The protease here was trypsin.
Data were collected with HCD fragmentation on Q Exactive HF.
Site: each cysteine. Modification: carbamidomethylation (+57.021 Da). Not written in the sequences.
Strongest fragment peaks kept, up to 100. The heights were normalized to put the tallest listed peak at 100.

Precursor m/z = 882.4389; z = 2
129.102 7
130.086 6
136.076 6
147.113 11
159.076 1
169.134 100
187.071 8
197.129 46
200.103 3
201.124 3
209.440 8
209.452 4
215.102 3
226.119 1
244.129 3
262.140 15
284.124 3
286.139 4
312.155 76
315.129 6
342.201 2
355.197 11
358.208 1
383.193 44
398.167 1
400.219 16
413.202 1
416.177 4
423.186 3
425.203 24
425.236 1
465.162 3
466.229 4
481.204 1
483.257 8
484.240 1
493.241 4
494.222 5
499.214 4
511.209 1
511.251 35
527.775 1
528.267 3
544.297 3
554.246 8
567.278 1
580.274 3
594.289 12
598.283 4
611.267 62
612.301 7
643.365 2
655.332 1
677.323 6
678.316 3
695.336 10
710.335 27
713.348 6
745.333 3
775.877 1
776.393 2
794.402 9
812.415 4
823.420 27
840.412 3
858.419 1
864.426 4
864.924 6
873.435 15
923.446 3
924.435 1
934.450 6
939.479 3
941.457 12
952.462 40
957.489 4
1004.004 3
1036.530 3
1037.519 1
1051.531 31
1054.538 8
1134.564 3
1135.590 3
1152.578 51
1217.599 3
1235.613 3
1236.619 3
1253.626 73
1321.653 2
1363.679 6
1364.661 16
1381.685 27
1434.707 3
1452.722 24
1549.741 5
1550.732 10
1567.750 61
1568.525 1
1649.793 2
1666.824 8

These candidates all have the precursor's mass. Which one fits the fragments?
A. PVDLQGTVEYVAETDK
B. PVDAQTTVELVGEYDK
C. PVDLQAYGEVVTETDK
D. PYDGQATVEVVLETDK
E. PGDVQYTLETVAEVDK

Choose B, PVDAQTTVELVGEYDK. In terms of matched b and y ions, the counts are 9 for A, 24 for B, 8 for C, 3 for D and 3 for E.

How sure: high, 99%
Interpreted peaks:
* 129.102 = y1-H2O
* 130.086 = y1-NH3
* 136.076 = imm. Y
* 147.113 = y1
* 159.076 = DA-CO internal
* 169.134 = a2
* 187.071 = DA internal
* 197.129 = b2
* 200.103 = AQ internal
* 201.124 = TV internal
* 215.102 = VD internal
* 244.129 = y2-H2O
* 262.140 = y2
* 286.139 = VDA internal
* 312.155 = b3
* 315.129 = DAQ internal
* 342.201 = VEL internal
* 355.197 = a4
* 383.193 = b4
* 416.177 = DAQT internal
* 425.203 = y3
* 465.162 = GEYD internal
* 483.257 = a5
* 493.241 = b5-H2O
* 494.222 = b5-NH3
* 511.251 = b5
* 554.246 = y4
* 594.289 = b6-H2O
* 611.267 = y5
* 612.301 = b6
* 695.336 = b7-H2O
* 710.335 = y6
* 713.348 = b7
* 794.402 = b8-H2O
* 812.415 = b8
* 823.420 = y7
* 873.435 = prec-H2O²⁺
* 923.446 = b9-H2O
* 924.435 = b9-NH3
* 934.450 = y8-H2O
* 941.457 = b9
* 952.462 = y8
* 1036.530 = b10-H2O
* 1037.519 = b10-NH3
* 1051.531 = y9
* 1054.538 = b10
* 1134.564 = y10-H2O
* 1135.590 = b11-H2O
* 1152.578 = y10
* 1235.613 = y11-H2O
* 1236.619 = y11-H2O+i
* 1253.626 = y11
* 1321.653 = b13-H2O
* 1363.679 = y12-H2O
* 1364.661 = y12-NH3
* 1381.685 = y12
* 1434.707 = y13-H2O
* 1452.722 = y13
* 1549.741 = y14-H2O
* 1550.732 = y14-NH3
* 1567.750 = y14
* 1649.793 = y15-NH3
* 1666.824 = y15